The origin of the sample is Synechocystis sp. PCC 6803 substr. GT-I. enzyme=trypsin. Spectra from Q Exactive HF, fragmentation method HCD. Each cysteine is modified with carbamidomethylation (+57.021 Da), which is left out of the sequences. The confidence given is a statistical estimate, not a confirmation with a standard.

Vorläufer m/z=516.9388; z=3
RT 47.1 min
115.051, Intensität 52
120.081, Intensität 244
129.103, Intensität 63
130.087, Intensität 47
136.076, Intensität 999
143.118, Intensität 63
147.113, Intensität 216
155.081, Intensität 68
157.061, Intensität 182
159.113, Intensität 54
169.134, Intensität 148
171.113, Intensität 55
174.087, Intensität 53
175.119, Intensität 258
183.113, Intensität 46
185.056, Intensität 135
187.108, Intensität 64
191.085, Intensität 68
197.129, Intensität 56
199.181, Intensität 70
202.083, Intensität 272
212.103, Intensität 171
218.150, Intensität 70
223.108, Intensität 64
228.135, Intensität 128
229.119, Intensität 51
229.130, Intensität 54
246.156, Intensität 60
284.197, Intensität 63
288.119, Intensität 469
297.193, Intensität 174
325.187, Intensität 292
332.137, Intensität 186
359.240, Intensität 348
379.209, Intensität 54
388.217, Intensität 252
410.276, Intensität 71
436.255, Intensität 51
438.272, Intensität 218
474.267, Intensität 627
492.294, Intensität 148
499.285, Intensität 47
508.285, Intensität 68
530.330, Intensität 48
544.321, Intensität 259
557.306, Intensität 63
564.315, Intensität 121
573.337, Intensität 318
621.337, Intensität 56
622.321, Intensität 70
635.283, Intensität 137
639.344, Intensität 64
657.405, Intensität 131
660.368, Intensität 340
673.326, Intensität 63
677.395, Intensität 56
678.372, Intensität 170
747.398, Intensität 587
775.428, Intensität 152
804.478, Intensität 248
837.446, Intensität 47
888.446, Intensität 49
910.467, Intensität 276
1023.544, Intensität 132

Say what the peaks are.
115.05	int. GG
136.08	imm. Y
143.12	int. GL-CO
155.08	int. PG
159.11	int. SV-CO
171.11	int. GL
174.09	a2+
175.12	y1+
185.06	b2-NH3+
187.11	int. SV
202.08	b2+
212.10	int. NP
228.14	int. GGL
229.12	int. DI
229.13	y2-NH3+
246.16	y2+
284.20	int. GLL
325.19	int. PGGL
359.24	y3+
438.27	int. PGGLL
474.27	y4+
573.34	y5+
621.34	b7-H2O+
622.32	b7-NH3+
639.34	b7+
660.37	y6+
747.40	y7+
910.47	y8+
1023.54	y9+

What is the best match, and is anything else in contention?
SNPGGLLYSSVDIAR (confidence 99%)

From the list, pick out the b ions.
b2 and b7.